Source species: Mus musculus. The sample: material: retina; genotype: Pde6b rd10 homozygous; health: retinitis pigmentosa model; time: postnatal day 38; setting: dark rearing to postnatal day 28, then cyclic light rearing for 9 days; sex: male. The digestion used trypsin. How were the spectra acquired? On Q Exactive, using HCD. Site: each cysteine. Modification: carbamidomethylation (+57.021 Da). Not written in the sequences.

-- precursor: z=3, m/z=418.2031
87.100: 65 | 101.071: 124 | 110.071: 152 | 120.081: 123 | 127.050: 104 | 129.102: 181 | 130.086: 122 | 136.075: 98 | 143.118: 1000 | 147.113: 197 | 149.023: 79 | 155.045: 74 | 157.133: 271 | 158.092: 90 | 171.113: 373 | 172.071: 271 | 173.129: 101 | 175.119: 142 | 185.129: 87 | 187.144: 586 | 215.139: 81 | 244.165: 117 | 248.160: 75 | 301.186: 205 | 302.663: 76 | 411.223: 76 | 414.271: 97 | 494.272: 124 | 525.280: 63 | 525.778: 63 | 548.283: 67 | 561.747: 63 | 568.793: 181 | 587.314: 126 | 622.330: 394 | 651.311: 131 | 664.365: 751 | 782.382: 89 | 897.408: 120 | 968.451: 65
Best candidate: LGNADSFHYTK (very strong)
Intensity explained: 39%
Protein match: Unconventional myosin-Va (Myo5a, Q99104)
Location: 279-289
Species: Mus musculus
Order taken from the database: L1-G2, S6-F7
Interpreted peaks: 147.11 -> y1; 248.16 -> y2; 411.22 -> y3; 548.28 -> y4; 782.38 -> y6; 897.41 -> y7; 968.45 -> y8; 171.11 -> b2; 129.10 -> y1-H2O; 130.09 -> y1-NH3; 561.75 -> y10-NH3 2+; 143.12 -> a2; 110.07 -> imm. H; 120.08 -> imm. F; 136.08 -> imm. Y